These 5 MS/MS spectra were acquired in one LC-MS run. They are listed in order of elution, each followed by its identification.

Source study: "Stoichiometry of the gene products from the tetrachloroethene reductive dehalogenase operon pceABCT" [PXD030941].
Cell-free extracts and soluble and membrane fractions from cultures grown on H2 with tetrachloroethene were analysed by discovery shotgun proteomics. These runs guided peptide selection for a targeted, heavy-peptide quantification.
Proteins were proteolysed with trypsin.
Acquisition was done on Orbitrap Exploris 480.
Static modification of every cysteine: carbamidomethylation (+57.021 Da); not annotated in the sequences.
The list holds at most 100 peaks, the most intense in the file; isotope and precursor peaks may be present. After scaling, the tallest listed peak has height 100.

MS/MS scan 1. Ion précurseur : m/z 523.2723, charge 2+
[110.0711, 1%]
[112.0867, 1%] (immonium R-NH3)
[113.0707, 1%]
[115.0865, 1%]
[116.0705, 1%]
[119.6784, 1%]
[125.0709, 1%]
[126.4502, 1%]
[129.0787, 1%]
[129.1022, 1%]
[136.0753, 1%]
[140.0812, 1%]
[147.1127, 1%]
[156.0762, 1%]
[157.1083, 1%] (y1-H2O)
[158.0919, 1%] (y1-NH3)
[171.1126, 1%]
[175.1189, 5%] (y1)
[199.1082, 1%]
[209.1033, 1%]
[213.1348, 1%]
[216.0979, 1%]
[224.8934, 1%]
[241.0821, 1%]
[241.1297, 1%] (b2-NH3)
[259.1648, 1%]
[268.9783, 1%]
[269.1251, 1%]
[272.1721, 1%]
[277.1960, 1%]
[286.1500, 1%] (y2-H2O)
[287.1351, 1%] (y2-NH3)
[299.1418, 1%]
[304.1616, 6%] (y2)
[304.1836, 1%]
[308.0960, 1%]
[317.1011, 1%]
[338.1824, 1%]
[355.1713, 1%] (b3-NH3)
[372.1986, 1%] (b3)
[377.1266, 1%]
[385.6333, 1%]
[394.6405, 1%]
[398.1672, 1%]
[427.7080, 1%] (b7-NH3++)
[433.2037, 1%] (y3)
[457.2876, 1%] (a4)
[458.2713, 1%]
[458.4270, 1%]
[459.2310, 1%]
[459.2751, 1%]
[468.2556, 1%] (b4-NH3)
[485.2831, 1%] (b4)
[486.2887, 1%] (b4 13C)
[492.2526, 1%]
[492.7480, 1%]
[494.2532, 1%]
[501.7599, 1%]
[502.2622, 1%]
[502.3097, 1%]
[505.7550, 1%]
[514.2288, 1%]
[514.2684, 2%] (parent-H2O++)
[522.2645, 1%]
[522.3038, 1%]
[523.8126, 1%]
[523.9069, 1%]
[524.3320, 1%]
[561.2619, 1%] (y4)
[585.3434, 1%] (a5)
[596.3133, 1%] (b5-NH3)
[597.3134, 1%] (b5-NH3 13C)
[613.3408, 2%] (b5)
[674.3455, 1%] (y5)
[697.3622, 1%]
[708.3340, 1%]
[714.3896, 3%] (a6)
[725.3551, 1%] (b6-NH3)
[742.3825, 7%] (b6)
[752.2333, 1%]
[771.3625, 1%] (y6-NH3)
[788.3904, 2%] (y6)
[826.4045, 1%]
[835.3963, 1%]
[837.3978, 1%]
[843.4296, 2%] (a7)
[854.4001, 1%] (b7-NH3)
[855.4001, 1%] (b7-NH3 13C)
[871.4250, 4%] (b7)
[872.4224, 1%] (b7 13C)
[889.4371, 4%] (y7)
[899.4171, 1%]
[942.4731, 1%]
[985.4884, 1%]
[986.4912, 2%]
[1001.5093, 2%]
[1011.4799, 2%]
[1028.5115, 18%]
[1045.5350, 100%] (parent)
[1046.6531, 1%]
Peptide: RTNLQEER
Match probability: 0.99
Alternatives: none found

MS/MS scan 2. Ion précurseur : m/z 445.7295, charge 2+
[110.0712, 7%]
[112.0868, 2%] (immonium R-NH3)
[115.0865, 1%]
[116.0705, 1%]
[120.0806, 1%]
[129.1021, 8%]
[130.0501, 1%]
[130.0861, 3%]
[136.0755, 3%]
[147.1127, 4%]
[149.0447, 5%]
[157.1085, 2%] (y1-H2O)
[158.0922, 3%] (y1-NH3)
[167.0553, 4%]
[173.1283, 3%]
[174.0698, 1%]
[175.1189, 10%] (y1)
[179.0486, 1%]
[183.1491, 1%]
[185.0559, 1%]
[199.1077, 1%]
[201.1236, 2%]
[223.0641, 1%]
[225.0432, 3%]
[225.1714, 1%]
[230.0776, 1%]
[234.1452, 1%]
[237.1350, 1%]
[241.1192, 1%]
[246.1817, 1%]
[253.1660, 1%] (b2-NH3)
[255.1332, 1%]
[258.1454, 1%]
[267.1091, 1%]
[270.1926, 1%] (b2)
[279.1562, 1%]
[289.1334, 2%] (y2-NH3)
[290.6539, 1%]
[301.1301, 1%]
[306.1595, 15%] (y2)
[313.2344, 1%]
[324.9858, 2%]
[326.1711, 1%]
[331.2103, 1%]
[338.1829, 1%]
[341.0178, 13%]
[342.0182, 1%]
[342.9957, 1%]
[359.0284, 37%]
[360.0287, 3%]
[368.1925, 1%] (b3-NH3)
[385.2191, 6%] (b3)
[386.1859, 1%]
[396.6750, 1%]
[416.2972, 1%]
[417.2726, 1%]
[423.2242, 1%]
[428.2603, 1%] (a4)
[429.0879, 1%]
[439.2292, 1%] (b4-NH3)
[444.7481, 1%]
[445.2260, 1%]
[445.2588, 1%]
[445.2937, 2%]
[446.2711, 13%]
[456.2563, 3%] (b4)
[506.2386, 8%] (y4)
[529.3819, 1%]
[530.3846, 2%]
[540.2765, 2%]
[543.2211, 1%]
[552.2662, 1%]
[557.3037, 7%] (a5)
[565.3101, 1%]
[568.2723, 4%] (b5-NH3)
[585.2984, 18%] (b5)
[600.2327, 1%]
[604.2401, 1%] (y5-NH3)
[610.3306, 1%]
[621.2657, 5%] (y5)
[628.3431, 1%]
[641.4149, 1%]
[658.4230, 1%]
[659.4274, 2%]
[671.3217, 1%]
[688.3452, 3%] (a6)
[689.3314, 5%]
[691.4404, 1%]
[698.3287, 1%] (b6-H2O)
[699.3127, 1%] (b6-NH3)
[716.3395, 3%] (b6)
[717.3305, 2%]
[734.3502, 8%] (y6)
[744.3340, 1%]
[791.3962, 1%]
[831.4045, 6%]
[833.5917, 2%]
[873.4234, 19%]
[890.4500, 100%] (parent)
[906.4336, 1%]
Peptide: RLDAEMR
Match probability: 0.99
Alternatives: none found

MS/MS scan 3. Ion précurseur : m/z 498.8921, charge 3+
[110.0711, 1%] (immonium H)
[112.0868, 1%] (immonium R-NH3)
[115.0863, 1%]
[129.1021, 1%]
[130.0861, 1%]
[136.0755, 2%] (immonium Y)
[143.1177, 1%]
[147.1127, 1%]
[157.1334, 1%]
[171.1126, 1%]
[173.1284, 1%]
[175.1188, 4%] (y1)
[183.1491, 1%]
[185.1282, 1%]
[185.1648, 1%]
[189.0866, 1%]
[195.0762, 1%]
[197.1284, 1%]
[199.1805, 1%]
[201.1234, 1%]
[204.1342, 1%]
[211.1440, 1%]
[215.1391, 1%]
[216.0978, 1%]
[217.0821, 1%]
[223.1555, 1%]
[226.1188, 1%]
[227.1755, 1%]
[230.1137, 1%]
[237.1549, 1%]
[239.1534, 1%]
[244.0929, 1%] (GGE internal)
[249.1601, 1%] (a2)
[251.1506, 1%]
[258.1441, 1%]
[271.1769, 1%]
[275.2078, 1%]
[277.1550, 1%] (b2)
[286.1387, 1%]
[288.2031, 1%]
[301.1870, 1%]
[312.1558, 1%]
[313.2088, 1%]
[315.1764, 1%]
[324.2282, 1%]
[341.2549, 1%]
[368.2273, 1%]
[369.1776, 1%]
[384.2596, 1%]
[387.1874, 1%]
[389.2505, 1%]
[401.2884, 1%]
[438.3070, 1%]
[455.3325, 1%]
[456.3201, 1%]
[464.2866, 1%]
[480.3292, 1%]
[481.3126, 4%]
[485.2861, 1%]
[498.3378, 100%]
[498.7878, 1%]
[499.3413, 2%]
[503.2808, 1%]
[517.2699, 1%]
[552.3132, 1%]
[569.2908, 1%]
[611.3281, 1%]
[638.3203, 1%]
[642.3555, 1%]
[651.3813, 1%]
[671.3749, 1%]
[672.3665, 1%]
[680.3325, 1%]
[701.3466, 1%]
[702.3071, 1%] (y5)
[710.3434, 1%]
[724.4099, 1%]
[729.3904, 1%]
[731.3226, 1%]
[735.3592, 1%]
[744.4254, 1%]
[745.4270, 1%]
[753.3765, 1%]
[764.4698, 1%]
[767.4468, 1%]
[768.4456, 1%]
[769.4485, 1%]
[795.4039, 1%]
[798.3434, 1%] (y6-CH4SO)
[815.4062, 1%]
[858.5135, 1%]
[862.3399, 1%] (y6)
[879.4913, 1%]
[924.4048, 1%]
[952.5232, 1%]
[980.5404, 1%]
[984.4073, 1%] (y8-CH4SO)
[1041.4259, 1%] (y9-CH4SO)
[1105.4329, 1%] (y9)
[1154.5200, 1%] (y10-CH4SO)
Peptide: YIIGGECGHM(+15.99)WR
Match probability: 0.90
Alternatives: none found
Another precursor seems to contribute: TQDGITDIVYNKK (3+), giving y1 147.11, b2 230.11, y2 275.21, y3 389.25, y4 552.31, y5 651.38, b7 731.32, y6 764.47, y7 879.49, y8 980.54

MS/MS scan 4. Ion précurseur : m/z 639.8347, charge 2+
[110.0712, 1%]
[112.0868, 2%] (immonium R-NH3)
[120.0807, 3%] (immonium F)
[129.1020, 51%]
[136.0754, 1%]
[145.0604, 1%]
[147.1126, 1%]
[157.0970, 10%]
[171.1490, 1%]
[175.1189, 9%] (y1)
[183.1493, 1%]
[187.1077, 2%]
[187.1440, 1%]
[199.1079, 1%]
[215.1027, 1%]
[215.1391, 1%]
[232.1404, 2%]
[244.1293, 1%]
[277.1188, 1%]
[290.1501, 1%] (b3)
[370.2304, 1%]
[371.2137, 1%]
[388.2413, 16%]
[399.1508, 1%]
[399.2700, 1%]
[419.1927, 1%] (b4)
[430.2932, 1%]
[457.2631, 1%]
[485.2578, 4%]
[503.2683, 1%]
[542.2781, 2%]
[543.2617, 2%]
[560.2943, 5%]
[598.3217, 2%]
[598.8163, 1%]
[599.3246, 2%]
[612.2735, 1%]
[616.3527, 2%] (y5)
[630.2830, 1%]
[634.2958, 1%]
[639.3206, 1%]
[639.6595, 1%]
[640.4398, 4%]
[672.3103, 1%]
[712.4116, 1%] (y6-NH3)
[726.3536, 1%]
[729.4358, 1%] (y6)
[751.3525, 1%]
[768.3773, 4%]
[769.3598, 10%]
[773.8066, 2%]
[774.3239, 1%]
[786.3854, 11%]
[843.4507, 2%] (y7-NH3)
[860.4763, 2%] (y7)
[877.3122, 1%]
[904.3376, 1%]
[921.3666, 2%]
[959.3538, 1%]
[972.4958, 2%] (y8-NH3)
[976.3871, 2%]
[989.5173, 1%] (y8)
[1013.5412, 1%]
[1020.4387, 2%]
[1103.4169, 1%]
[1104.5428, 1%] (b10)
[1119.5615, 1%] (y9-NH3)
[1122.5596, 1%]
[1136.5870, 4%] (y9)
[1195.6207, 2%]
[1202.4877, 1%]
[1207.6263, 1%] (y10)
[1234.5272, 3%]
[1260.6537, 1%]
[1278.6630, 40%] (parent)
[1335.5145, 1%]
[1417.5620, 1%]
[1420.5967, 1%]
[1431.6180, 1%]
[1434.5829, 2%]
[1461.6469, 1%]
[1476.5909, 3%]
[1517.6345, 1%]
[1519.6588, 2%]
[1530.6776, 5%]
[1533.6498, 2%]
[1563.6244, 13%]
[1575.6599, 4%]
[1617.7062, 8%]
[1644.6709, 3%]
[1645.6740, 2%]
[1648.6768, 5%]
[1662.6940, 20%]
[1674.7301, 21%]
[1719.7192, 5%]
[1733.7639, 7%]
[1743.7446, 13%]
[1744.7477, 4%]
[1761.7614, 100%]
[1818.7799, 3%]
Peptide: AAFEMIGEVRR
Match probability: 0.90
Alternatives: none found

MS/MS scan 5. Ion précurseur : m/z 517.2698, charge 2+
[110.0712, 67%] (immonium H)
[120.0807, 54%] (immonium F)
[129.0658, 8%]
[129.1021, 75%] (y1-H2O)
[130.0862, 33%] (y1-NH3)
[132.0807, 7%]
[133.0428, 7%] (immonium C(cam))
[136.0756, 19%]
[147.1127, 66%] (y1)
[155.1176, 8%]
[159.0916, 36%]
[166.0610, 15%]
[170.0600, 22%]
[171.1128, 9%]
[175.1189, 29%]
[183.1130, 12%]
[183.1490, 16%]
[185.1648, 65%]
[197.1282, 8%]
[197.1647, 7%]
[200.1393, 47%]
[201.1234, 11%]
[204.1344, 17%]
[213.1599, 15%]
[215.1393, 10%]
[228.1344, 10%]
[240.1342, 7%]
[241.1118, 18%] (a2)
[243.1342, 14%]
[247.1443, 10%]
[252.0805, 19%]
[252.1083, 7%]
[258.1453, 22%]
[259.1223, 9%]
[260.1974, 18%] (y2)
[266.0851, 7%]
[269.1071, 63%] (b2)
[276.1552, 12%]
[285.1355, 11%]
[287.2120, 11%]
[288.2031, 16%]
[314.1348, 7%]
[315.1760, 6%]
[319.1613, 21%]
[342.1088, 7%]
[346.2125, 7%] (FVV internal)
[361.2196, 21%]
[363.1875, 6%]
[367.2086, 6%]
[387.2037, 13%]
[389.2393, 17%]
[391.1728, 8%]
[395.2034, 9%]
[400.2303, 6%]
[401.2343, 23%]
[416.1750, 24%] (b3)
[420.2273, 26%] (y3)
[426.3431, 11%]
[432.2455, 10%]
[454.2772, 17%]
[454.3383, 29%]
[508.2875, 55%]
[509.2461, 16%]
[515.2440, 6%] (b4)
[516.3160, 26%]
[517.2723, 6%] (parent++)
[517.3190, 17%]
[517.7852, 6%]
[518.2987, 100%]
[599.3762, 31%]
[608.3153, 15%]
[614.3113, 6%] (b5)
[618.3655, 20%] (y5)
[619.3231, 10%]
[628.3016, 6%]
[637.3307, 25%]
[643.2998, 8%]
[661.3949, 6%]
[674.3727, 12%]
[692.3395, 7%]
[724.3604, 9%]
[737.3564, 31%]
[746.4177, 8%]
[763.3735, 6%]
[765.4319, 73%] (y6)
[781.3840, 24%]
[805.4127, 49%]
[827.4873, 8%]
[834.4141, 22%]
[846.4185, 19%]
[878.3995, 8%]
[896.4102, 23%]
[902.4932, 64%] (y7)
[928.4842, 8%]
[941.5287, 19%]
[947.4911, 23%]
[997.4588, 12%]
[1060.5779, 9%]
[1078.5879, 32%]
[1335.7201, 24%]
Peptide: MHFVVCLK
Match probability: 0.99
Alternatives: none found